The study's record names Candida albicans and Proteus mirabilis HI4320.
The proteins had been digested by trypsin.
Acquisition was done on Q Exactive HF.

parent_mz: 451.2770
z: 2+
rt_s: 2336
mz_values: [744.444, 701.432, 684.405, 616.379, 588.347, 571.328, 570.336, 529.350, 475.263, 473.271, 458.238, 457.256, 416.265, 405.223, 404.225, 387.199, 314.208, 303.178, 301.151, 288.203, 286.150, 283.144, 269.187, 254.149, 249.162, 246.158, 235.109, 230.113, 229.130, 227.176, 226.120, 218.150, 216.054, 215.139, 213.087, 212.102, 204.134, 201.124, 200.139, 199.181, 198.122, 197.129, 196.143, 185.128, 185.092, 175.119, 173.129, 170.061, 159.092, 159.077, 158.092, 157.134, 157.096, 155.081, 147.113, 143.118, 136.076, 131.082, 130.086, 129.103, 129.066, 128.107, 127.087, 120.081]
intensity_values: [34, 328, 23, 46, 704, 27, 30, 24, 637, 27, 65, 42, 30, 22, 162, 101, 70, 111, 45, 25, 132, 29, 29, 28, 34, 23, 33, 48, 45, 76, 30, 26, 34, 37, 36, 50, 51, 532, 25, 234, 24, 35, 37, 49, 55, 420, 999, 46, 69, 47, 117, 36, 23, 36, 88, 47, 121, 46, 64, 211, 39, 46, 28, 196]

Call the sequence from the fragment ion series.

Precursor (2+) at m/z 451.2770: neutral mass 900.539 Da.

Here is the y series, read from the C-terminus and starting from water plus a proton (19.018):
y1 175.119: +156.101 = R
y2 246.158: +71.039 = A
y3 303.178: +57.020 = G
y4 404.225: +101.047 = T
y5 475.263: +71.038 = A
y6 588.347: +113.084 = L/I
y7 701.432: +113.085 = L/I
Last y ion to MH+: 200.11 = tentatively L/I + S, or T + V, order unknown

Stepping through the b ions from the N-terminus, beginning from a proton (1.007):
b2 201.124: +200.117 = tentatively L/I + S, or T + V, order unknown
b3 314.208: +113.084 = L/I

Result: [gap 200.117]LLATGAR, incomplete where a mass is shown. L = Leu or Ile.

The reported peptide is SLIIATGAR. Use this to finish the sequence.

200.117 = SL (calculated 200.116)
Total: 900.539 Da calculated, 900.539 Da from the precursor.

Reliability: firm
Annotated peaks: 175.119 [y1] | 246.158 [y2] | 303.178 [y3] | 404.225 [y4] | 475.263 [y5] | 588.347 [y6] | 701.432 [y7] | 201.124 [b2] | 314.208 [b3] | 158.092 [y1-NH3] | 229.130 [y2-NH3] | 286.150 [y3-NH3] | 387.199 [y4-NH3] | 457.256 [y5-H2O] | 458.238 [y5-NH3] | 570.336 [y6-H2O] | 684.405 [y7-NH3] | 173.129 [a2] | 129.066 [int(GA)] | 131.082 [int(TG-CO)] | 157.134 [int(IA-CO)] | 159.077 [int(TG)] | 185.128 [int(IA)] | 199.181 [int(LI-CO)] | 212.102 [int(ATG-H2O)] | 227.176 [int(LI)] | 230.113 [int(ATG)] | 301.151 [int(ATGA)]